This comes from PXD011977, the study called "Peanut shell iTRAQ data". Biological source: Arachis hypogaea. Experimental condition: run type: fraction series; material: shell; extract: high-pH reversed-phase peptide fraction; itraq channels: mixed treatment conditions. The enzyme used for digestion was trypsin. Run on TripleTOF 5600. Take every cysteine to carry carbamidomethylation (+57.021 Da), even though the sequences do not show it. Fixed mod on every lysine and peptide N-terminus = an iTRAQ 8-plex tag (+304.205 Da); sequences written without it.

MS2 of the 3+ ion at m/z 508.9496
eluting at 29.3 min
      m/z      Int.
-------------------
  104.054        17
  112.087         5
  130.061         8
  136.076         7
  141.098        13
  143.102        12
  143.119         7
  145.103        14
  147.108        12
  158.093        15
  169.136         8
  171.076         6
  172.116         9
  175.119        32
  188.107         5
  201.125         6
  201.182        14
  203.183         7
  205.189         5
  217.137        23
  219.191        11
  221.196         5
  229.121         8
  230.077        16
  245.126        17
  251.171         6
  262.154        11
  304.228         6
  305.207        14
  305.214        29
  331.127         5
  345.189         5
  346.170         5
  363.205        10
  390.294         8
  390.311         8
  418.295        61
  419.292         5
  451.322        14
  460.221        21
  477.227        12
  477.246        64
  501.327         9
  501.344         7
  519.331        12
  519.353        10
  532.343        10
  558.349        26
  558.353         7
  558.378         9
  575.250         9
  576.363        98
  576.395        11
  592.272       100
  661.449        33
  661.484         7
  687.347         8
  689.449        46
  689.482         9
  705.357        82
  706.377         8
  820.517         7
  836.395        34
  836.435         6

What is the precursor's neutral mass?
1523.827 Da, from (m/z − 1.00728) × 3.

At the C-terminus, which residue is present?
The residue is arginine (R).

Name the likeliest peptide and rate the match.
LTGLMLDNTSR [99%]

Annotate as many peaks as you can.
imm(M) at 104.054, imm(R-NH3) at 112.087, y1-NH3+ at 158.093, y1+ at 175.119, internal LD-CO at 201.125, internal LD at 229.121, internal DN at 230.077, y2-NH3+ at 245.126, y2+ at 262.154, tag ion at 305.214, internal DNT at 331.127, y3-H2O+ at 345.189, y3-NH3+ at 346.170, y3+ at 363.205, a1+ at 390.294, b1+ at 418.295, y4-NH3+ at 460.221, y4+ at 477.246, b2-H2O+ at 501.327, b2+ at 519.353, b3-H2O+ at 558.353, y5-NH3+ at 575.250, b3+ at 576.363, y5+ at 592.272, y6-H2O+ at 687.347, b4+ at 689.449, y6+ at 705.357, y7+ at 836.395

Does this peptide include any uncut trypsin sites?
No missed sites.

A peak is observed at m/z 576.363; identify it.
Peak m/z 576.363 -> b3+: the first 3 residues (LTG), charge 1+.

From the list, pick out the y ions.
y1, y2, y3, y4, y5, y6 and y7.

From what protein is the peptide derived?
Enoyl reductase (ER) domain-containing protein (Ahy_B03g067565, A0A445A786), residues 238 to 248.